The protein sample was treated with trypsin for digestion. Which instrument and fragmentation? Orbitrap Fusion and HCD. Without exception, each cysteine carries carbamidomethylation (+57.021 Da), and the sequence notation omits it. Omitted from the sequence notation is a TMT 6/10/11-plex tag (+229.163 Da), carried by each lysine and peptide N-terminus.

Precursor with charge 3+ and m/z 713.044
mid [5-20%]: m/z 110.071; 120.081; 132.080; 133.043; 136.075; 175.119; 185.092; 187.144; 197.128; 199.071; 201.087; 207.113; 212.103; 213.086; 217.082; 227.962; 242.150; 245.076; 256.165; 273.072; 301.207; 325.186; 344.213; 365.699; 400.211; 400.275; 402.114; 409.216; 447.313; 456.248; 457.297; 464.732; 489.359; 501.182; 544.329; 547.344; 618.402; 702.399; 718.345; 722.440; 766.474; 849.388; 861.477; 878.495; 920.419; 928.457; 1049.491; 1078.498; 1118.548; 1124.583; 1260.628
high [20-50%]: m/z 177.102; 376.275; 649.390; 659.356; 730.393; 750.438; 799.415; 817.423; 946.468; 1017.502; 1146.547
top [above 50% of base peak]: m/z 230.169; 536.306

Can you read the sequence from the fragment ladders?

Given a precursor m/z of 713.044 and a charge of 3+, the neutral mass equals 2136.110 Da.

The y series goes from the C-terminus, and its starting value is water plus a proton (19.018):
y1 376.275: +357.257 = K(+229.16)
y2 536.306: +160.031 = C(+57.02)
y3 649.390: +113.084 = L/I
y4 750.438: +101.048 = T
y5 878.495: +128.057 = Q
Mass difference, last y ion to MH+: 1258.62 = a stretch of undetermined residues

b ladder from the N-terminus, baseline proton = 1.007:
b1 344.213: +343.206 = N with the terminal +229.16
b2 457.297: +113.084 = L/I
b3 544.329: +87.032 = S
b4 659.356: +115.027 = D
b5 730.393: +71.037 = A
b6 817.423: +87.030 = S
b7 946.468: +129.045 = E
b8 1017.502: +71.034 = A
b9 1146.547: +129.045 = E

From b 1146.547, y 878.495 and the neutral mass: 113.08 = L/I

The peptide comes out as NLSDASEAELQTICK, calculated mass 2136.114 Da. Telling L from I takes more than these masses.

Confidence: confident
Peak identities: {"C(cam) immonium": 133.043, "internal SE-18": 199.071, "internal EA": 201.087, "internal SE": 217.082, "cleaved tag": 230.169, "internal LQ": 242.150, "b1": 344.213, "y1": 376.275, "b2": 457.297, "y2": 536.306, "b3": 544.329, "y3": 649.390, "b4": 659.356, "a5": 702.399, "b5": 730.393, "y4": 750.438, "b6-18": 799.415, "b6": 817.423, "y5-17": 861.477, "y5": 878.495, "b7-18": 928.457, "b7": 946.468, "b8": 1017.502, "a9": 1118.548, "b9": 1146.547}